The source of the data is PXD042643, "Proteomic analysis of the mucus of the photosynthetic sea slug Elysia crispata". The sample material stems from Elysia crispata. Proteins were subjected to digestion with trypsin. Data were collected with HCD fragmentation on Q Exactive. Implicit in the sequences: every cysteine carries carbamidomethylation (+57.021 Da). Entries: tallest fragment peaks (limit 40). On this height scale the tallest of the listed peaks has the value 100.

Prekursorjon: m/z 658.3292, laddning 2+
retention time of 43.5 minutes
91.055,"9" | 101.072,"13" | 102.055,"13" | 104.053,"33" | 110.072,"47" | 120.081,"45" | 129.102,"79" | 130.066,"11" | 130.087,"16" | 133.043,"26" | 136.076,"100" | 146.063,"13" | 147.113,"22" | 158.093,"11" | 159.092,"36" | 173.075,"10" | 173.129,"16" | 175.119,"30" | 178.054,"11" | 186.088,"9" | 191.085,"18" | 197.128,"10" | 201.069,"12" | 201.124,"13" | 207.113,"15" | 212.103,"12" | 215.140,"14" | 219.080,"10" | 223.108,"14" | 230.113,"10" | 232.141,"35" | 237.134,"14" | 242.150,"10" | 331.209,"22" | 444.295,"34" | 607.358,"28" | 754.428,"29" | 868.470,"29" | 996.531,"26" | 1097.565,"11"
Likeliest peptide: MSTGANFYIVGR (0.99)
PTMs: none
Bond coverage: 9 of 11
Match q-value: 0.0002
Annotation: 104.053: imm. M, 120.081: imm. F, 136.076: imm. Y, 158.093: y(1)-NH3+, 175.119: y(1)+, 186.088: internal AN, 191.085: a(2)+, 201.069: b(2)-H2O+, 212.103: internal TGA-H2O, 219.080: b(2)+, 230.113: internal TGA, 232.141: y(2)+, 331.209: y(3)+, 444.295: y(4)+, 607.358: y(5)+, 754.428: y(6)+, 868.470: y(7)+, 996.531: y(9)+, 1097.565: y(10)+